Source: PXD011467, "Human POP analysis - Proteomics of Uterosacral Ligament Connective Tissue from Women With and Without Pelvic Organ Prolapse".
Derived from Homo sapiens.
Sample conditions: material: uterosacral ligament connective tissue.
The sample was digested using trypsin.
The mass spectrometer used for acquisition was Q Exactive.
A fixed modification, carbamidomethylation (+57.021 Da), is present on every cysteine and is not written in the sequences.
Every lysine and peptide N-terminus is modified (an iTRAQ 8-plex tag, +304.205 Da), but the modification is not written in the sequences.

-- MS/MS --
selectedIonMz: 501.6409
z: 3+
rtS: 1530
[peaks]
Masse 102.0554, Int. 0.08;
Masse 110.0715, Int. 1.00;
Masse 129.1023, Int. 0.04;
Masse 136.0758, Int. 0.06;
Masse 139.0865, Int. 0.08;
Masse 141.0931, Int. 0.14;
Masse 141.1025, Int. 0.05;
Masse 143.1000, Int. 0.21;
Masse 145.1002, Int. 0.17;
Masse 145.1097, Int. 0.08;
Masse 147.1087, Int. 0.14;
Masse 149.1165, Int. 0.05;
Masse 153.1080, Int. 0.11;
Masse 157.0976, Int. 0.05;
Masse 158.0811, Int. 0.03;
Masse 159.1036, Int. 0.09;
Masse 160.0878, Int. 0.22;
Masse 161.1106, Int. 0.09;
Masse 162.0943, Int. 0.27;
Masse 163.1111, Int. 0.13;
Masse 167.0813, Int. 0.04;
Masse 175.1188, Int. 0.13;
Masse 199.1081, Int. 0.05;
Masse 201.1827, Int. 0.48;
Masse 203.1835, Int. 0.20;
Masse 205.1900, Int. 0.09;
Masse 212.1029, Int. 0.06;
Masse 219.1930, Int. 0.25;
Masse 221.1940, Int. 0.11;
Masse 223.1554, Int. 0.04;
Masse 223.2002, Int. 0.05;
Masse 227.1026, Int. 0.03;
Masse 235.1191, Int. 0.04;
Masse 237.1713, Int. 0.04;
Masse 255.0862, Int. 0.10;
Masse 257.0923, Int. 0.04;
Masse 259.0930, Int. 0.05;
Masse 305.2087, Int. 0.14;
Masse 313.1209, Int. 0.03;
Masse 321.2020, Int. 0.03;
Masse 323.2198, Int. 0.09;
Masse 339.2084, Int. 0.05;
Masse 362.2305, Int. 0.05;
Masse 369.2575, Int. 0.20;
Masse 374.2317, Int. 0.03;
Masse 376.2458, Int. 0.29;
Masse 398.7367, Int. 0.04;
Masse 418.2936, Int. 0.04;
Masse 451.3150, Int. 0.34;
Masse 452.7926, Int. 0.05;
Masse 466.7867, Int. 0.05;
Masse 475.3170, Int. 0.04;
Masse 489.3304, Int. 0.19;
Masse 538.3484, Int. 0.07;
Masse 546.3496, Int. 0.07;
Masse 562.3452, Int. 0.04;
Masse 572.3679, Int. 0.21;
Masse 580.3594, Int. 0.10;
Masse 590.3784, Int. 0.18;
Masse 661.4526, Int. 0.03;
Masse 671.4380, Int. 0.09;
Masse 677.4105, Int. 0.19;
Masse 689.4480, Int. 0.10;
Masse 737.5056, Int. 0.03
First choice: AITVHPEK
Confidence: 99%
Elemental formula: C54[13C]14H115N17[15N]2O18
Calculated mass: 1501.9078 Da
Precursor mass error: -4.6 ppm
Intensity explained: 40%
Cleavages seen: 7 of 7
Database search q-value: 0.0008
From protein: Prolow-density lipoprotein receptor-related protein 1 (LRP1, Q07954)
Position in protein: 2012-2019
Species: Homo sapiens
Measured neutral mass: 1501.901 Da
Stretches of unproven order: none
Fragment ions: imm. E 102.0554, imm. H 110.0715, whole tag 305.2087, y3^2 339.2084, b1 376.2458, y4-H2O^2 398.7367, y1 451.3150, b2 489.3304, y2-H2O 562.3452, b3-H2O 572.3679, y2 580.3594, b3 590.3784, a4 661.4526, b4-H2O 671.4380, y3 677.4105, b4 689.4480